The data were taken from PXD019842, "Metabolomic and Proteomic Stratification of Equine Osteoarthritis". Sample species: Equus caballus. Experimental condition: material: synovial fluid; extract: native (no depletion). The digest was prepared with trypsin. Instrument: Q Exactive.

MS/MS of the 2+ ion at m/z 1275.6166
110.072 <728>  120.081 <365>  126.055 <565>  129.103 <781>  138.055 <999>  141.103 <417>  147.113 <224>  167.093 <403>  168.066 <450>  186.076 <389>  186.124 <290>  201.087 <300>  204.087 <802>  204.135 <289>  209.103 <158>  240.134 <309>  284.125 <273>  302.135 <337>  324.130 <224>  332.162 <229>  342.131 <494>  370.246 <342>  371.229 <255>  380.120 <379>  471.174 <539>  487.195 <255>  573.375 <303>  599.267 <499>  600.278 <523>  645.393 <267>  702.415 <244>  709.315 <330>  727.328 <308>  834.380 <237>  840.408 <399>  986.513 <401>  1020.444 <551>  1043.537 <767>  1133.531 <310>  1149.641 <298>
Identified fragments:
147.11 y1
573.38 y4
702.42 y5
1043.54 y8
201.09 b2
302.14 b3
834.38 b7
1020.44 b9
1133.53 b10
129.10 y1-H2O
370.25 y3-H2O
371.23 y3-NH3
284.13 b3-H2O
324.13 int(HAD)
342.13 int(PED)
471.17 int(PEDE)
110.07 imm H
120.08 imm F
Hits:
1. AETFTFHADIC[Carbamidomethyl]TLPEDEK[Carbamidomethyl]QIK (prob. 0.35)
Observed mass: 2549.219 Da